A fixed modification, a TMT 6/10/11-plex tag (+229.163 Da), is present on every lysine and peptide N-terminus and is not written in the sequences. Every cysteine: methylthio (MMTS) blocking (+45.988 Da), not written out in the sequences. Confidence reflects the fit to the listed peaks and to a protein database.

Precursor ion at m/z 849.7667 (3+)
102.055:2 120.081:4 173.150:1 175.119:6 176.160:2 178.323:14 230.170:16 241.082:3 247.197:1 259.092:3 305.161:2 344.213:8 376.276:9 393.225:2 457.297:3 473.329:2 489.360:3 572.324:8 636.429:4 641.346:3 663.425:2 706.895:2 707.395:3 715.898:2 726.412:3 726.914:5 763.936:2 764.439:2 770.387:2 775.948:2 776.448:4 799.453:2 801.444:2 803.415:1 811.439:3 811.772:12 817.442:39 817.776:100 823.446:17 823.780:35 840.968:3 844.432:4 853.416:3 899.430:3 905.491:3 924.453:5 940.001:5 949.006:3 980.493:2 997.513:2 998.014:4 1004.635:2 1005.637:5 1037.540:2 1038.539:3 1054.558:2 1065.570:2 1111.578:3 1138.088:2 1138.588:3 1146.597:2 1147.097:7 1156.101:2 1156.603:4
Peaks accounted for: y1 +R at 175.119 | y3 +AF at 393.225 | y8 at 853.416 | y9 +A at 924.453 | y10 +I at 1037.540 | y12^2 +GK at 726.412 | y13^2 +V at 775.948 | b1 +N at 344.213 | b2 +I at 457.297 | b3 +D at 572.324 | y2-17 at 305.161 | b4-98 at 641.346 | b5-98 at 770.387 | b6-98 at 899.430 | b9-98^2 at 706.895 | b10-18^2 at 803.415 | immonium E at 102.055 | immonium F at 120.081 | tag ion at 230.170 | b9-98^2 iso1 at 707.395 | y10 iso1 at 1038.539
Proposed peptides:
1. NIDS(ph)EEVGKIASNSATAFR, 0.90
Modifications: phosphorylation on S4
Molecular formula: C100[13C]8H178N27[15N]2O39P
Calculated monoisotopic mass: 2546.2783 Da
Precursor mass error: -0.0 ppm
Cleavages seen: 10 of 18
From protein: Collagen alpha-3(VI) chain (Col6a3, E9PWQ3)
Residues: 1777-1795
Organism: Mus musculus
Neutral mass: 2546.278 Da
Order not fixed by the main ion series: S4-E6, G8-K9, S12-T16, A17-F18

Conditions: The sample under study is from Mus musculus. Experimental condition: strain: C57BL/6J; material: quadriceps muscle; extract: TiO2 phosphopeptide enrichment (acetyl-lysine flow-through); sex: male; mixed groups: young, aged, aged + Corylin, pooled reference. Enzyme: trypsin. What were the spectra measured on? Orbitrap Fusion Lumos.